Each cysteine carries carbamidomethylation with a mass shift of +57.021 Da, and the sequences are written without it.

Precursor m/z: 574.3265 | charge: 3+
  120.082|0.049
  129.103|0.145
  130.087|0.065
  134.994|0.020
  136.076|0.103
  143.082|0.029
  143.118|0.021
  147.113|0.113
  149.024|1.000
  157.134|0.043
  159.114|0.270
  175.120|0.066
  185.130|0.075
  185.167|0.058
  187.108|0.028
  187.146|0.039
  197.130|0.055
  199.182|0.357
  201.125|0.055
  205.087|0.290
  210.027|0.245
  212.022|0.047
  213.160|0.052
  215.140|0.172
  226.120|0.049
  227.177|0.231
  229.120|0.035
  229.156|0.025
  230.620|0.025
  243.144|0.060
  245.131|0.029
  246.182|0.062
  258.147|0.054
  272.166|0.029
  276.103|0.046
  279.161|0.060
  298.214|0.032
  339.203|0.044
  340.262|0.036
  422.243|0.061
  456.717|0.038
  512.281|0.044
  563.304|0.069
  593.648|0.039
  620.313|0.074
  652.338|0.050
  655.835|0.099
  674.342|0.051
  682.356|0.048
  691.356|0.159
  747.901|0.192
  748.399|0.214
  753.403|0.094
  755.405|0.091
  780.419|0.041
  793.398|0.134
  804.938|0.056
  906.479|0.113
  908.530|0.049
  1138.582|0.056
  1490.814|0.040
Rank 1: ILLAATDDKKTEFQK
Confidence: very high, 99%
Lower-ranked matches: none close
Monoisotopic mass: 1719.9407 Da | Explained intensity: 36% | Cleavages seen: 11 of 14 | Taxon: Influenza B | Observed mass: 1719.958 Da
Assigned peaks: Imm-F (120.082), y1-H2O (129.103), y1-NH3 (130.087), y1 (147.113), a2 (199.182), b2 (227.177), y2-NH3 (258.147), int LLA (298.214), b3 (340.262), y3 (422.243), y8++ (512.281), y10++ (620.313), y5 (652.338), y11++ (655.835), y12-H2O++ (682.356), y12++ (691.356), y13++ (747.901), y13++ isotope (748.399), y6 (780.419), y7 (908.530), y9 (1138.582)

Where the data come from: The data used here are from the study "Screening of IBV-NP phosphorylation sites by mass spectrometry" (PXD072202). Species listed for the study: Influenza B virus and Influenza B virus (B/Yamanashi/61/2008). The sample: strain: B/Yamanashi/61/2008; extract: in-gel tryptic digest. Proteolysis: trypsin. Spectrometer: Q Exactive.